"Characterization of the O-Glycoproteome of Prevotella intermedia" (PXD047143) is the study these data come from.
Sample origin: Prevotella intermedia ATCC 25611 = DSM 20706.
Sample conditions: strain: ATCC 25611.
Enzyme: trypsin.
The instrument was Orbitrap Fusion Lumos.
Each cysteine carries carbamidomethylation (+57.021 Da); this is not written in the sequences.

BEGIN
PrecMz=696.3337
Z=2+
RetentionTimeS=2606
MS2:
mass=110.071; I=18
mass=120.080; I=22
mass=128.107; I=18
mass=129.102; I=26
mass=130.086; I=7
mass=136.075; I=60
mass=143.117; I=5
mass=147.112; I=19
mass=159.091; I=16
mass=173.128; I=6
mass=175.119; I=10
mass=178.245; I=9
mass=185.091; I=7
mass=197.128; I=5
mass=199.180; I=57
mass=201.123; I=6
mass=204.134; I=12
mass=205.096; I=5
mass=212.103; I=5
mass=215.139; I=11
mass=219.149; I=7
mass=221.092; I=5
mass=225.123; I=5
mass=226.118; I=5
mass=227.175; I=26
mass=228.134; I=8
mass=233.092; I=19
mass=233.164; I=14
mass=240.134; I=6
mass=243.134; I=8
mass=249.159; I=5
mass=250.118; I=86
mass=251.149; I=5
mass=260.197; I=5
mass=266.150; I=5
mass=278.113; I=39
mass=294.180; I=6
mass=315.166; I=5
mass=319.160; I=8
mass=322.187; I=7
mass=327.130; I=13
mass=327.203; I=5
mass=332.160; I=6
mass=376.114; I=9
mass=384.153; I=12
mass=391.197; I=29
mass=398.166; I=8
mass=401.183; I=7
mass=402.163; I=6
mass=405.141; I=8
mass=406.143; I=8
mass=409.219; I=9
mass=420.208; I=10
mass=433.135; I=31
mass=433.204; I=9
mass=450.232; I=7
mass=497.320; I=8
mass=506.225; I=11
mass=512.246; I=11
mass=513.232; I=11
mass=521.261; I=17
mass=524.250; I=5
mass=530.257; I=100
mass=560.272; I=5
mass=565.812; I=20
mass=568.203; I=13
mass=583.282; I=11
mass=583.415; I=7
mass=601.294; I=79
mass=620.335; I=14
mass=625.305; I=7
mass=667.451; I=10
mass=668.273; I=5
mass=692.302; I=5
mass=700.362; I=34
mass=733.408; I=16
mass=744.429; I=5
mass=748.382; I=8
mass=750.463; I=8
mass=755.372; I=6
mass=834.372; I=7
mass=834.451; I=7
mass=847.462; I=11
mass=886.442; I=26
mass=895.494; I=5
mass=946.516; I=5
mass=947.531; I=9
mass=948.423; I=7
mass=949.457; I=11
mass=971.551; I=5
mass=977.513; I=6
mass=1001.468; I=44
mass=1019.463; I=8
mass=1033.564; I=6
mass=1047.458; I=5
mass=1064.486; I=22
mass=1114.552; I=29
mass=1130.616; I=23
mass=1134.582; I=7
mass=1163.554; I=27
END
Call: NYLDWVAPNDGK [0.99]
Theoretical neutral mass: 1390.6517 Da | Precursor neutral mass: 1390.653 Da
Explained peaks: y1 147.112 | y2 204.134 | y3 319.160 | y4 433.204 | y5 530.257 | y6 601.294 | y7 700.362 | y8 886.442 | y9 1001.468 | y10 1114.552 | b2 278.113 | b3 391.197 | b4 506.225 | b5 692.302 | y1-H2O 129.102 | y1-NH3 130.086 | y5-H2O 512.246 | y5-NH3 513.232 | y6-H2O 583.282 | a2 250.118 | internal-PN 212.103 | internal-PND 327.130 | internal-PNDG 384.153 | internal-APND 398.166 | internal-DWV 401.183 | Y immonium 136.075 | W immonium 159.091